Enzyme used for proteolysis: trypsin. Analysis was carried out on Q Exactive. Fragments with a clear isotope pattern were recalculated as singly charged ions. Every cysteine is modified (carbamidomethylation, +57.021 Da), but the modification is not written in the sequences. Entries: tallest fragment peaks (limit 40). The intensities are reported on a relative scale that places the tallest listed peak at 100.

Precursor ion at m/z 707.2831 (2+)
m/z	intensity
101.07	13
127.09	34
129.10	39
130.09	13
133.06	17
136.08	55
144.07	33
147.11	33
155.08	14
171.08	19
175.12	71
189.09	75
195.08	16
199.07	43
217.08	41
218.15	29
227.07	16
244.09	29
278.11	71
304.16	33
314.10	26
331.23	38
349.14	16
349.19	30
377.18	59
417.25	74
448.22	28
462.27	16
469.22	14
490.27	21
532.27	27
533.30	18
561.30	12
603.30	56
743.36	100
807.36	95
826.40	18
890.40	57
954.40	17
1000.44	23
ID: DTDQM[+15.9949]GM[+15.9949]ADIER, probability 0.99
Modifications: oxidation on M5 and oxidation on M7
Molecular formula: C53H88N16O25S2
Theoretical neutral mass: 1412.5548 Da
Precursor mass error: -2.2 ppm
Bonds covered: 8 of 11
Measured neutral mass: 1412.552 Da
Stretches of unproven order: D1-T2, D3-Q4, G6-M7
Peak identities: {"175.12": "y1+", "304.16": "y2+", "417.25": "y3+", "532.27": "y4+", "603.30": "y5+", "807.36": "y7+", "954.40": "y8+", "217.08": "b2+", "743.36": "y7-CH4SO+", "890.40": "y8-CH4SO+", "199.07": "b2-H2O+", "314.10": "b3-H2O+", "189.09": "a2+", "101.07": "immonium Q"}